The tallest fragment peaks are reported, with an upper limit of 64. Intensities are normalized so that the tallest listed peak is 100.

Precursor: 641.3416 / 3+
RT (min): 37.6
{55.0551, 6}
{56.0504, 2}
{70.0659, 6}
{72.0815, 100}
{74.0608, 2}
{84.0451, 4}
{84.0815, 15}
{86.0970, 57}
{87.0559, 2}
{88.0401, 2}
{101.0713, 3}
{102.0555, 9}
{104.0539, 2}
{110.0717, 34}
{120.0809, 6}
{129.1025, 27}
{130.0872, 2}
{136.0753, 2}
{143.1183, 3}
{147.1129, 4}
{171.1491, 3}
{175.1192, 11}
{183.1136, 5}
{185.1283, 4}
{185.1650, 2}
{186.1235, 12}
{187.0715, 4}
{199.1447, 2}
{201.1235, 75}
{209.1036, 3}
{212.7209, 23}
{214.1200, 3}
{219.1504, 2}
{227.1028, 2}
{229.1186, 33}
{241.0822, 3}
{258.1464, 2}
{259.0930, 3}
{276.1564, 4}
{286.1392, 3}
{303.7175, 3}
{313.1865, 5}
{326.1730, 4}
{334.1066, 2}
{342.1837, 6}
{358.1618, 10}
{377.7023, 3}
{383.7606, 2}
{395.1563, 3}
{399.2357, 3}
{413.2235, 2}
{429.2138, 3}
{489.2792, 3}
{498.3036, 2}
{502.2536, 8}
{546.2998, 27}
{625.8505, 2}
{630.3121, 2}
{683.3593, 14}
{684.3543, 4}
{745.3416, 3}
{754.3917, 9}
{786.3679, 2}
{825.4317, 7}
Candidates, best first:
1. DLEEGKNVVIAAHGNSLR (confidence 99%)
Modified residues: none | Elemental formula: C81H136N26O28 | Protein's organism: Fructobacillus tropaeoli | Order not fixed by the main ion series: D1-L2, E4-K6, V8-I10, N15-L17
Matched peaks:
72.0815  immonium V
84.0451  immonium E-H2O
84.0815  immonium K-NH3
86.0970  immonium L/I
87.0559  immonium N
88.0401  a1
102.0555  immonium E
110.0717  immonium H
171.1491  int. VV-CO
175.1192  y1
185.1283  int. IA
186.1235  int. GK
187.0715  int. EG
199.1447  int. VV
201.1235  a2
209.1036  int. AH
214.1200  int. NV
229.1186  b2
241.0822  int. EE-H2O
259.0930  int. EE
313.1865  int. NVV
342.1837  y6^2+
358.1618  b3
377.7023  y7^2+
399.2357  int. GKNV
413.2235  y8^2+
489.2792  y4
546.2998  y5
625.8505  y12^2+
683.3593  y6
754.3917  y7
786.3679  b7
825.4317  y8

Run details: Sample origin: Fructobacillus tropaeoli. The study examines how the lactic acid bacterium Fructobacillus tropaeoli CRL 2034 makes selenoproteins. Cells were grown with 0 or 5 ppm selenium, and their cell-free extracts were separated by size-exclusion chromatography with selenium detection by ICP-MS. The main selenium peak was then digested and analysed by shotgun proteomics. The sample: strain: CRL 2034; material: cell-free extract; medium: MRSf; time: 24 h growth; extract: size-exclusion chromatography selenium peak fraction, trypsin digest. The peptides result from digestion with trypsin. How were the spectra acquired? On Q Exactive HF, using HCD.